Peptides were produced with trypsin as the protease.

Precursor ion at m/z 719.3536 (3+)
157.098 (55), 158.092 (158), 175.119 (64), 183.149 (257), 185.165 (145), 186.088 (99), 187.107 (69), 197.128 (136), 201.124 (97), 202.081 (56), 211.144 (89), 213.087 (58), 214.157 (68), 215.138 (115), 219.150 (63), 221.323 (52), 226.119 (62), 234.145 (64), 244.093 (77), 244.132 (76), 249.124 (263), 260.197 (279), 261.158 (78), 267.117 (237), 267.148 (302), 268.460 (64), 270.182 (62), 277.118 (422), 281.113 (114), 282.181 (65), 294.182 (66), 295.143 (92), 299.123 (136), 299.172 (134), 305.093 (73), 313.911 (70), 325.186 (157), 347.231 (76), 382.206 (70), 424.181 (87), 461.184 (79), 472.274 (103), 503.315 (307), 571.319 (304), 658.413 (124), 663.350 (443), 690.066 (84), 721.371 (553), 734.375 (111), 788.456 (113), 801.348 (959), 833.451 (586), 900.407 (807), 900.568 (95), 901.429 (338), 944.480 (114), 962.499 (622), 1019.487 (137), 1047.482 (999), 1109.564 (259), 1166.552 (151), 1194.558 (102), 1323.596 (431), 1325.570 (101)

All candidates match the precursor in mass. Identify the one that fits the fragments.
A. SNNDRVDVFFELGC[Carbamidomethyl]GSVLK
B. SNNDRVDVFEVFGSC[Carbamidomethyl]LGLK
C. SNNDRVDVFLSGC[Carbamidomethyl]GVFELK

A, i.e. SNNDRVDVFFELGC[Carbamidomethyl]GSVLK.

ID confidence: 99%
Peaks accounted for: [(1047.482, "b9"), (801.348, "b7"), (900.407, "b8"), (962.499, "y9"), (833.451, "y8"), (663.350, "y6"), (1323.596, "b11"), (277.118, "internal FE"), (503.315, "y5"), (267.148, "internal FF-CO"), (260.197, "y2"), (249.124, "internal FE-CO"), (1109.564, "y10"), (1166.552, "a10"), (1019.487, "a9"), (215.138, "y4-NH3++"), (944.480, "y9-H2O"), (1194.558, "b10"), (295.143, "internal FF"), (424.181, "internal FFE"), (244.132, "internal GSV"), (305.093, "internal C[Carbamidomethyl]GS"), (187.107, "internal SV"), (226.119, "internal GSV-H2O"), (202.081, "b2")]